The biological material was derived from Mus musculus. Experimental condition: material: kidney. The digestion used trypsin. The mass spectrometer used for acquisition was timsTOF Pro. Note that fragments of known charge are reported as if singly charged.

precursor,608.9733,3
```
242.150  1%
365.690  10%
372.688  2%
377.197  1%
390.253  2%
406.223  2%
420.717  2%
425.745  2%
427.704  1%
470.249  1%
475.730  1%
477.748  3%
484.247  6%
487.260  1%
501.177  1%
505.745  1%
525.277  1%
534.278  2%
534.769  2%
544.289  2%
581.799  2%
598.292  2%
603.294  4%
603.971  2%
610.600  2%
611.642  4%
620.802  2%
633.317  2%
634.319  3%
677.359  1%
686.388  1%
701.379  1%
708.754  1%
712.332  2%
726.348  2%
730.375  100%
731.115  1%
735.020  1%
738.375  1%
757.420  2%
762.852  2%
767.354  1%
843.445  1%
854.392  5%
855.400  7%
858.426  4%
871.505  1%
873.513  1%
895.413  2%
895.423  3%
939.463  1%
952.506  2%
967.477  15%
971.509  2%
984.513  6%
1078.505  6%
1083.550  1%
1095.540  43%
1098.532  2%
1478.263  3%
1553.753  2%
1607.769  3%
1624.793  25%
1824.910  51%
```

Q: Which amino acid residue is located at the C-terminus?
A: Arginine [R].

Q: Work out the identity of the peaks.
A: 633.317 is y(4), 730.375 is y(5) +P, 365.690 is y(5)(2+), 858.426 is y(6) +Q, 971.509 is y(7) +L, 1553.753 is y(11), 1624.793 is y(12) +A, 726.348 is b(6), 854.392 is b(7) +Q, 427.704 is b(7)(2+), 967.477 is b(8) +L, 484.247 is b(8)(2+), 1095.540 is b(9) +Q, 487.260 is y(3)-NH3, 420.717 is y(6)-H2O(2+), 477.748 is y(7)-NH3(2+), 634.319 is y(9)-H2O(2+), 1607.769 is y(12)-NH3, 475.730 is b(8)-NH3(2+), 1078.505 is b(9)-NH3, 603.294 is prec-NH3(3+), 1824.910 is prec, 242.150 is internal-QL

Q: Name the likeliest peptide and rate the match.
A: SLAMHWQLQPEDK(+86.04)R
Estimated confidence: 0.90

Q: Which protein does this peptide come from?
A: Integrin alpha-6 (Itga6, Q61739), residues 47 to 60.

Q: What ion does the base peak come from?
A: Identity of m/z 730.375: y(5) - the last 5 residues (PEDKR), charge 1+.